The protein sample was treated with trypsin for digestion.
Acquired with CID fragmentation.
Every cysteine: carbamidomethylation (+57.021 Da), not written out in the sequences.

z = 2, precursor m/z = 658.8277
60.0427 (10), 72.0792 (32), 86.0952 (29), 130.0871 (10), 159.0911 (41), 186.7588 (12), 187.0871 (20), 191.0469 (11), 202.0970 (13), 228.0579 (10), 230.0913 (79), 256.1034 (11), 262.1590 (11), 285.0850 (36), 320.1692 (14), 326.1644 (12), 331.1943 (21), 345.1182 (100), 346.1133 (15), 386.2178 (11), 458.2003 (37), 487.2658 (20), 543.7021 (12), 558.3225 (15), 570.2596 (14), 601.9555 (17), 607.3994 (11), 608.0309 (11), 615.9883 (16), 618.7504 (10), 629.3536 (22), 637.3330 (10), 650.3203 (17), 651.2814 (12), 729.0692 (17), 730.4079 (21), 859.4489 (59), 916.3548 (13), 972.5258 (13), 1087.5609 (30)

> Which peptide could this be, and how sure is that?
1. (carb)-WDIETAINSPK 90%

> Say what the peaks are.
[(86.10, "Imm-L/I"), (130.09, "y1-NH3"), (159.09, "Imm-W"), (202.10, "a1"), (230.09, "b1"), (331.19, "y3"), (345.12, "b2"), (458.20, "b3"), (558.32, "y5"), (629.35, "y6"), (650.32, "precursor-NH3²⁺"), (730.41, "y7"), (859.45, "y8"), (972.53, "y9"), (1087.56, "y10")]

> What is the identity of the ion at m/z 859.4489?
What appears at m/z 859.4489 is y8, namely the last 8 residues (ETAINSPK), charge 1+.